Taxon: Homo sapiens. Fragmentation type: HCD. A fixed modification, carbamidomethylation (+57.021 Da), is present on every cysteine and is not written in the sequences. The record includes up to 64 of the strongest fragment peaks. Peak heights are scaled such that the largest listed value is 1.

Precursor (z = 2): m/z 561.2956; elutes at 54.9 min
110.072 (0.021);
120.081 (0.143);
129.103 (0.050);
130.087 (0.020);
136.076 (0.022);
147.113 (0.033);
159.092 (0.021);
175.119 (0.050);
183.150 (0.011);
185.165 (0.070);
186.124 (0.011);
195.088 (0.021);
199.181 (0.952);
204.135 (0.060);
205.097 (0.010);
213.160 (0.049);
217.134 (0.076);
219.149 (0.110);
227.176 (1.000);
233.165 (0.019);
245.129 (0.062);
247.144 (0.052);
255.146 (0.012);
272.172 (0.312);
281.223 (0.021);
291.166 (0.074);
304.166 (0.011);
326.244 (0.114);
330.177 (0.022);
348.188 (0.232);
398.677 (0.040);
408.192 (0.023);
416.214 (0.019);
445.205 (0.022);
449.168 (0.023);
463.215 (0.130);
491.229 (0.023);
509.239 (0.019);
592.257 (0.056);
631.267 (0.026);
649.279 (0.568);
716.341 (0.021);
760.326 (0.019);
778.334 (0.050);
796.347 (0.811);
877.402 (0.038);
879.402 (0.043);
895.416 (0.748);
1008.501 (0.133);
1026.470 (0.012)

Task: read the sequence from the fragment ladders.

The neutral mass of the precursor (m/z 561.2956, 2+) is 1120.577 Da.

y ions read from the C-terminal end; the starting point is water plus a proton (19.018):
y1 147.113: +128.095 = K
y2 204.135: +57.022 = G
y3 291.166: +87.031 = S
y4 348.188: +57.022 = G
y5 463.215: +115.027 = D
y6 592.257: +129.042 = E
y7 649.279: +57.022 = G
y8 796.347: +147.068 = F
y9 895.416: +99.069 = V
y10 1008.501: +113.085 = L/I
From the end of the y ladder to the whole peptide (MH+): 113.08 = L/I

b-ion series, N-terminus onward, starting at 1.007 (a proton):
b2 227.176: +226.169 = a mass that would fit L/I + L/I
b3 326.244: +99.068 = V

The assignment is ILVFGEDGSGK, and calculation gives its mass as 1120.576 Da. Telling L from I takes more than these masses.

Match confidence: 0.99
Explained peaks: 227.176 (b2), 199.181 (a2), 796.347 (y8), 895.416 (y9), 649.279 (y7), 348.188 (y4), 120.081 (imm F), 1008.501 (y10), 463.215 (y5), 326.244 (b3), 219.149 (internal VF-CO), 291.166 (y3), 185.165 (internal LV-CO), 204.135 (y2), 592.257 (y6), 247.144 (internal VF), 778.334 (y8-H2O), 129.103 (y1-H2O), 213.160 (internal LV), 398.677 (y8 2+), 877.402 (y9-H2O), 147.113 (y1), 631.267 (y7-H2O), 449.168 (internal FGED), 445.205 (y5-H2O), 330.177 (y4-H2O), 130.087 (y1-NH3), 186.124 (y2-H2O), 304.166 (internal VFG), 205.097 (internal FG)
Another precursor seems to contribute: PFYTMPDPR (2+), giving 175.119 (y1), 245.129 (b2), 272.172 (y2), 408.192 (b3), 509.239 (b4), 716.341 (y6), 879.402 (y7), 1026.470 (y8)